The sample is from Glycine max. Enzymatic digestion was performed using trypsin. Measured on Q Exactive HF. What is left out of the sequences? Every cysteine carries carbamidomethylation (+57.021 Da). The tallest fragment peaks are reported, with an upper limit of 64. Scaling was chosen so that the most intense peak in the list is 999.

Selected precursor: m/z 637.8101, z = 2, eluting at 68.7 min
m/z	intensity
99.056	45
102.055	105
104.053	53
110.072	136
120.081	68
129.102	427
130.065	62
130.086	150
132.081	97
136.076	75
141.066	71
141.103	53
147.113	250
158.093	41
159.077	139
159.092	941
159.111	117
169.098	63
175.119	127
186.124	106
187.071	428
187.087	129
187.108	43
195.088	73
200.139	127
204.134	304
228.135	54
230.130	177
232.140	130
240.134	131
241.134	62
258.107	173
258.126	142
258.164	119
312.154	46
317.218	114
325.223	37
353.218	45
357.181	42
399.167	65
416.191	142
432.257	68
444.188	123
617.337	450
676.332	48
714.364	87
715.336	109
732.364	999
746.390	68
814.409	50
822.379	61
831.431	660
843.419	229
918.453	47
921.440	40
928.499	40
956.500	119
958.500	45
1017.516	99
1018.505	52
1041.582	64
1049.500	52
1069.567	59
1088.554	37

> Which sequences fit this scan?
GEAWVNGESIGR (99%)

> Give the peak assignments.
[(175.119, "y1"), (232.140, "y2"), (432.257, "y4"), (732.364, "y7"), (831.431, "y8"), (1017.516, "y9"), (1088.554, "y10"), (187.071, "b2"), (258.107, "b3"), (444.188, "b4"), (158.093, "y1-NH3"), (715.336, "y7-NH3"), (814.409, "y8-NH3"), (159.077, "a2"), (416.191, "a4"), (230.130, "internal AW-CO"), (258.126, "internal AW"), (102.055, "immonium E"), (159.092, "immonium W")]